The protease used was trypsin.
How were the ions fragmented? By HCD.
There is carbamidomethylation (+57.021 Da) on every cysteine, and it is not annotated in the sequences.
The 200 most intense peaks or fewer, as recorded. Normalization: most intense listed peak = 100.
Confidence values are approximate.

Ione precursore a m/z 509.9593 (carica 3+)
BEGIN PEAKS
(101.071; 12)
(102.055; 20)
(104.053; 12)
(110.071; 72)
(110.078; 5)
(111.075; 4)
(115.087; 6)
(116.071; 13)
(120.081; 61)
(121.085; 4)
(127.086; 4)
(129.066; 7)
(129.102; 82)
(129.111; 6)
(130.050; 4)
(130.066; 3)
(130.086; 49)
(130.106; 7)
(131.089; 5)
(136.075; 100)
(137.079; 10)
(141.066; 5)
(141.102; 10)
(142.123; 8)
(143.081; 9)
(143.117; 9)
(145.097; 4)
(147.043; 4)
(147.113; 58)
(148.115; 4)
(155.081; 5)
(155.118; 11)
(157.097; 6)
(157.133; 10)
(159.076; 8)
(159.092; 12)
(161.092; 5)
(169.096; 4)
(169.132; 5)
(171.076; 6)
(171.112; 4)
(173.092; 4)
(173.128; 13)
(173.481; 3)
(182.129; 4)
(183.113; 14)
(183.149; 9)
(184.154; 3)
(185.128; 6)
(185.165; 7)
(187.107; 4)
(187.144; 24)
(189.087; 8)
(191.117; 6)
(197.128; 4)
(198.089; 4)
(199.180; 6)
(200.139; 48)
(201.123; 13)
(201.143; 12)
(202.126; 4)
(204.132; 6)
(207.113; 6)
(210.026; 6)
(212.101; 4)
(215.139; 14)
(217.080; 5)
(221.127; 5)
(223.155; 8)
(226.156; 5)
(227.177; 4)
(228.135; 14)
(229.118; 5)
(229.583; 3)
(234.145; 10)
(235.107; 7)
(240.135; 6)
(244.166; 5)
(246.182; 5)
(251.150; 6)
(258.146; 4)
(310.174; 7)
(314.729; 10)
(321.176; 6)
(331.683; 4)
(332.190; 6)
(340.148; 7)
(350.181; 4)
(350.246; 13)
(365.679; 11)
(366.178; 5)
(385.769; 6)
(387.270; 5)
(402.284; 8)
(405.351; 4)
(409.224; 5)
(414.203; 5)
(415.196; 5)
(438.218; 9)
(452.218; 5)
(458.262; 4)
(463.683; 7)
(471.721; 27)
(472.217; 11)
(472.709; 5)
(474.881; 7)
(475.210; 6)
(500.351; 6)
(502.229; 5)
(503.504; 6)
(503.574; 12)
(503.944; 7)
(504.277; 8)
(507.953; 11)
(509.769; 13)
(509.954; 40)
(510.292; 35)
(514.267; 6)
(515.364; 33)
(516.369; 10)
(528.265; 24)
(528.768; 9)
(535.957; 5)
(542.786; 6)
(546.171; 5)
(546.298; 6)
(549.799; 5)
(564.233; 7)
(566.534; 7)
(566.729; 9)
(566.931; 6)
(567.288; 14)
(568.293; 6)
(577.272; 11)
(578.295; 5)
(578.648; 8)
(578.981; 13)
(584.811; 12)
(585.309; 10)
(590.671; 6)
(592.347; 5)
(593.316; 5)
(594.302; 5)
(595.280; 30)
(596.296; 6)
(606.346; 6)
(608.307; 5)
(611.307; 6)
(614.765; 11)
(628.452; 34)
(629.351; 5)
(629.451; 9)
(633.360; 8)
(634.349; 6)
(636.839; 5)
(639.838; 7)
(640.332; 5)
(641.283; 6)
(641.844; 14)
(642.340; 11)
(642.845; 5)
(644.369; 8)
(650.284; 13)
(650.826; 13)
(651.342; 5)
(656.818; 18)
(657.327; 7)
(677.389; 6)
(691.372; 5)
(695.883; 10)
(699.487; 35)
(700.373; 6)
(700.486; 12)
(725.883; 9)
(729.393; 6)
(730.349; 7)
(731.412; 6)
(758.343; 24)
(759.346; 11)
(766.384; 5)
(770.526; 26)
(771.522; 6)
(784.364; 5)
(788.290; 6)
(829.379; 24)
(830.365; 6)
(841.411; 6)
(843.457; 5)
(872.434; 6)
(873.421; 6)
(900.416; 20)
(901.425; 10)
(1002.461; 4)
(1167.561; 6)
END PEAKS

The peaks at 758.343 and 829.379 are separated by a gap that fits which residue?
The match is alanine (A): gap 71.036, residue mass 71.037.

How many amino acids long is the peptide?
Its length is 13 residues.

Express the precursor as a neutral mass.
1526.856 Da = 3 × (m/z − 1.00728).

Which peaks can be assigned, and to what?
y1 +K at 147.113 | y2 +V at 246.182 | y3 +R at 402.284 | y4 +L at 515.364 | y5 +L at 628.452 | y5^2+ at 314.729 | y6 +A at 699.487 | y6^2+ at 350.246 | y7 +A at 770.526 | y7^2+ at 385.769 | b5 at 595.280 | b6 +Y at 758.343 | b7 +A at 829.379 | b7^2+ at 415.196 | b8 +A at 900.416 | b11^2+ +LLR at 641.844 | b12^2+ +V at 691.372 | y1-H2O at 129.102 | y1-NH3 at 130.086 | y11-NH3^2+ at 634.349 | b5-H2O at 577.272 | a5 at 567.288 | a6 at 730.349 | precursor-NH3^3+ at 504.277 | Imm-Y at 136.075 | y1-NH3 13C at 131.089 | Imm-Y 13C at 137.079 | y1 13C at 148.115 | y4 13C at 516.369 | a5 13C at 568.293 | y5 13C at 629.451 | b11^2+ 13C at 642.340 | b11^2+ 13C2 at 642.845 | y6 13C at 700.486 | b6 13C at 759.346 | y7 13C at 771.522 | b8 13C at 901.425

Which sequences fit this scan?
SRYSTYAALLRVK, high, 99%

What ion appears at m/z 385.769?
m/z 385.769, ion y7^2+, the last 7 residues (AALLRVK), charge 2+.